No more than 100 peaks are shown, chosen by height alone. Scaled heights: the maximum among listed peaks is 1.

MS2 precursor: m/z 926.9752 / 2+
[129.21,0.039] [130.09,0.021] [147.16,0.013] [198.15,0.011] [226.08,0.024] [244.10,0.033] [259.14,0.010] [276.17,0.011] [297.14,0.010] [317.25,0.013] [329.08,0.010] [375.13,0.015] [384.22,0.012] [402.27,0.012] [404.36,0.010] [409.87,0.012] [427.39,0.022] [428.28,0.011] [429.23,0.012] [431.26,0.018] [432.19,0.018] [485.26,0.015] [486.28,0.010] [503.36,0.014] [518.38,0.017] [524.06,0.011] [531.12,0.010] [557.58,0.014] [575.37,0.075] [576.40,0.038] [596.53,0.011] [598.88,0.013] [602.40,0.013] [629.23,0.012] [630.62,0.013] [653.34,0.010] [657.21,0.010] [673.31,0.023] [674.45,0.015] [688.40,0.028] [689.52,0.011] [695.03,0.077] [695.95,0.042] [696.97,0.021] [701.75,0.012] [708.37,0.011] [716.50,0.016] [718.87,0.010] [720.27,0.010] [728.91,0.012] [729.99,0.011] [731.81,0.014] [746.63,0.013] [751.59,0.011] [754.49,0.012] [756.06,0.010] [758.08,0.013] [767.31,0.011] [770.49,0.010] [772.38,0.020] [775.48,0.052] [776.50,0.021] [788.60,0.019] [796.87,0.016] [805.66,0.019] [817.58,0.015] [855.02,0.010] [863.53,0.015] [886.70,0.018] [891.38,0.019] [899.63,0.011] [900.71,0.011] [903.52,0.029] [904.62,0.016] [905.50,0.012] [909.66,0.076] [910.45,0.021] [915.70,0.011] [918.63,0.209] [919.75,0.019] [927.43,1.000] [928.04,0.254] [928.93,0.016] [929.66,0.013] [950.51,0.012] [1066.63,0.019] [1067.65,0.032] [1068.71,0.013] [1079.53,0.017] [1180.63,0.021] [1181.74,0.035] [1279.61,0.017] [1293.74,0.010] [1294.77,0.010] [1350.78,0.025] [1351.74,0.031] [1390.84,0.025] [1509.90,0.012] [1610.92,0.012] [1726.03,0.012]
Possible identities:
1) KDTGTGLNYQSIGSGGGIK (0.99)
Modifications: none; Molecular formula: C78H129N23O29; Observed mass: 1851.936 Da
Peaks accounted for: 147.16 y1+, 431.26 y5+, 518.38 y6+, 575.37 y7+, 688.40 y8+, 775.48 y9+, 903.52 y10+, 1066.63 y11+, 1180.63 y12+, 1293.74 y13+, 1350.78 y14+, 805.66 y17++, 244.10 b2+, 402.27 b4+, 503.36 b5+, 673.31 b7+, 950.51 b9+, 129.21 y1-H2O+, 226.08 b2-H2O+, 384.22 b4-H2O+, 485.26 b5-H2O+, 770.49 b8-NH3+, 576.40 y7+ isotope, 689.52 y8+ isotope, 776.50 y9+ isotope, 904.62 y10+ isotope

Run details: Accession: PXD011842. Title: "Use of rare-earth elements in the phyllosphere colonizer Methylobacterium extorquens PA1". Organism of origin: Methylorubrum extorquens PA1. Experimental condition: strain: PA1; material: bacterial cells; setting: in planta (Arabidopsis thaliana phyllosphere). Protease: trypsin. Instrument and fragmentation method: Orbitrap Fusion, HCD. Expect fragment mass errors of up to 0.5 m/z.